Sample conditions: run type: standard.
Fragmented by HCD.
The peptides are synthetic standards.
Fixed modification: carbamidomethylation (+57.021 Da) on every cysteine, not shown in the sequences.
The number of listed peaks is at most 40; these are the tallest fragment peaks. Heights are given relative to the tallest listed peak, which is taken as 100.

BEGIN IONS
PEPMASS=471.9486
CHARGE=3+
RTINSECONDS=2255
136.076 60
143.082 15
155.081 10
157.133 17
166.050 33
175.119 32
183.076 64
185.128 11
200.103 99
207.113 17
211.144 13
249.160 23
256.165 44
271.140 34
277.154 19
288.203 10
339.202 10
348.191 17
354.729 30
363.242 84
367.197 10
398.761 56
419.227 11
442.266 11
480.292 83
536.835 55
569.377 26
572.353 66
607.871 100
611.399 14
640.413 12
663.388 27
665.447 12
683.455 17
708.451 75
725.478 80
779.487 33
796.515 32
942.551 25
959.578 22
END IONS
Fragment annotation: y1 at 175.119, y2 at 288.203, y6 at 725.478, y6++ at 363.242, y7 at 796.515, y7++ at 398.761, y8 at 959.578, y8++ at 480.292, y9++ at 536.835, y10++ at 572.353, y11++ at 607.871, b2 at 200.103, b3 at 271.140, y5-NH3 at 611.399, y6-NH3 at 708.451, y6-NH3++ at 354.729, y7-NH3 at 779.487, y8-NH3 at 942.551, y12-NH3++ at 663.388, b2-NH3 at 183.076, int(AA) at 143.082, int(AL-CO) at 157.133, int(AL) at 185.128, int(LY-CO) at 249.160, int(AAL) at 256.165, int(LY) at 277.154, int(ALY) at 348.191, int(AALY) at 419.227, Imm-Y at 136.076
What it could be:
* AQAALYAPALRLR, probability 99%
Modified residues: none
Mass error: -0.9 ppm
Backbone bonds with an ion: 8 of 12
Neutral mass: 1412.824 Da